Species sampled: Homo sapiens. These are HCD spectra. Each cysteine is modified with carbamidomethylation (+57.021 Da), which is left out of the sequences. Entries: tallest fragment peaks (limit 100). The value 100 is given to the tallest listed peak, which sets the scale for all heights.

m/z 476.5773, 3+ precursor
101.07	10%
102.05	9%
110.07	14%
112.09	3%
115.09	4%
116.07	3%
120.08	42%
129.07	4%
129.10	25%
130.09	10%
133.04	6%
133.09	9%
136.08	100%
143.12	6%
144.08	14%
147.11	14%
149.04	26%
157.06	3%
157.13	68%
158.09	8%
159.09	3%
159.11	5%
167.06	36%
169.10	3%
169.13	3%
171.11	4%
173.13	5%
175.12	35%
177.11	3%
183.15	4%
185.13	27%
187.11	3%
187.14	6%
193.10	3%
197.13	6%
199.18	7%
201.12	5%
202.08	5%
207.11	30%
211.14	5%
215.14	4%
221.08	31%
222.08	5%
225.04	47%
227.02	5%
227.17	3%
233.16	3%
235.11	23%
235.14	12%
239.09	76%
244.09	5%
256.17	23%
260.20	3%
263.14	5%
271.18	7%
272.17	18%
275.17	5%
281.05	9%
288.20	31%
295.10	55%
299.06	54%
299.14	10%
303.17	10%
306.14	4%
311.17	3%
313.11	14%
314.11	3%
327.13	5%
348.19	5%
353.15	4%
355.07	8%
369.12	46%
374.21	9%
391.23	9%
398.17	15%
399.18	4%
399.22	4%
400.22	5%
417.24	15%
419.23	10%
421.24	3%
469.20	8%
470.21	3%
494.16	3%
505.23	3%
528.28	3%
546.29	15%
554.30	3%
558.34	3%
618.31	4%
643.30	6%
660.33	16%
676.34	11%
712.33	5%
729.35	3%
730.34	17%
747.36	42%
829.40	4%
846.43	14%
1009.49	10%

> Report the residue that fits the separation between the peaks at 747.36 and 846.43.
The residue matching the gap of 99.07 is valine (V), residue mass 99.07.

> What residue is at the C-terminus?
Arginine, written R.

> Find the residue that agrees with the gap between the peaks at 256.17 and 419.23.
Peak-to-peak difference 163.06; matches tyrosine (Y), residue mass 163.06.

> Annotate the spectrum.
| m/z | ion |
|---|---|
| 175.12 | y1 +R |
| 288.20 | y2 +L |
| 417.24 | y3 +E |
| 546.29 | y4 +E |
| 660.33 | y5 +N |
| 747.36 | y6 +S |
| 846.43 | y7 +V |
| 1009.49 | y8 +Y |
| 185.13 | b2 +AI |
| 256.17 | b3 +A |
| 419.23 | b4 +Y |
| 158.09 | y1-NH3 |
| 271.18 | y2-NH3 |
| 400.22 | y3-NH3 |
| 528.28 | y4-H2O |
| 643.30 | y5-NH3 |
| 729.35 | y6-H2O |
| 730.34 | y6-NH3 |
| 829.40 | y7-NH3 |
| 157.13 | a2 |
| 391.23 | a4 |
| 348.19 | internal IAY |
| 398.17 | internal AYY |
| 102.05 | imm E |
| 112.09 | imm R-NH3 |
| 136.08 | imm Y |

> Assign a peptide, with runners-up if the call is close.
AIAYYVSNEELR
Estimated confidence: 99%
Next best: none close

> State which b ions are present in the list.
b2, b3 and b4.

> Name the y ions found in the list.
y1, y2, y3, y4, y5, y6, y7 and y8.

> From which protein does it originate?
Elongation factor 1-gamma (EEF1G, P26641), residues 74 to 85.